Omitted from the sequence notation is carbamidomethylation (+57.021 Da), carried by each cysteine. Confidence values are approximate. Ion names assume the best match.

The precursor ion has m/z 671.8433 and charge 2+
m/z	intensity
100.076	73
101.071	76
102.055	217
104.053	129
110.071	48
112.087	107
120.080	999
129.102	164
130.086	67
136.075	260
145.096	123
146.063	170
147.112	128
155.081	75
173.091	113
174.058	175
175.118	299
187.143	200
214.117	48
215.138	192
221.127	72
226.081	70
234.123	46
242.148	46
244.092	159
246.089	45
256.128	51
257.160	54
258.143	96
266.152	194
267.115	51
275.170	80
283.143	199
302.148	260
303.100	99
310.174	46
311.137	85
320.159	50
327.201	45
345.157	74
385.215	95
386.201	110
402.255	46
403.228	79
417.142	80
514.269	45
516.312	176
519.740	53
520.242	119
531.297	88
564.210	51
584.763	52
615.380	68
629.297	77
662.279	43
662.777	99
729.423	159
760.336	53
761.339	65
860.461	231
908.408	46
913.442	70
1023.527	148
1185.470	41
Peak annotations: 101.071 = immonium Q, 104.053 = immonium M, 120.080 = immonium F, 129.102 = y1-H2O, 130.086 = y1-NH3, 136.075 = immonium Y, 145.096 = a2, 147.112 = y1, 155.081 = b2-H2O, 173.091 = b2, 214.117 = int NV, 242.148 = int LQ, 246.089 = int MN, 257.160 = y2-H2O, 258.143 = y2-NH3, 275.170 = y2, 283.143 = int FY-CO, 302.148 = b3-H2O, 311.137 = int FY, 320.159 = b3, 327.201 = int NVL, 345.157 = int MNV, 385.215 = y3-H2O, 386.201 = y3-NH3, 403.228 = y3, 516.312 = y4, 615.380 = y5, 729.423 = y6, 860.461 = y7, 1023.527 = y8
Suggested sequence: ATFYMNVLQQK
Probability correct: 0.99
PTMs: none | Calculated monoisotopic mass: 1341.6751 Da | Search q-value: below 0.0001 | Protein match: Coatomer subunit gamma (COPG2, A0A671Z1E9) | Protein positions: 528-538 | Organism: Sparus aurata | Observed mass: 1341.672 Da | Residues whose order the peaks leave open: A1-T2

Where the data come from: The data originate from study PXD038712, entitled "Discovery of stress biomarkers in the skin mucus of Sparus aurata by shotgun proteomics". The specimen is from Sparus aurata. Sample conditions: material: skin mucus; treatment: hypoxia. Protein cleavage by trypsin. The instrument in this experiment was Q Exactive.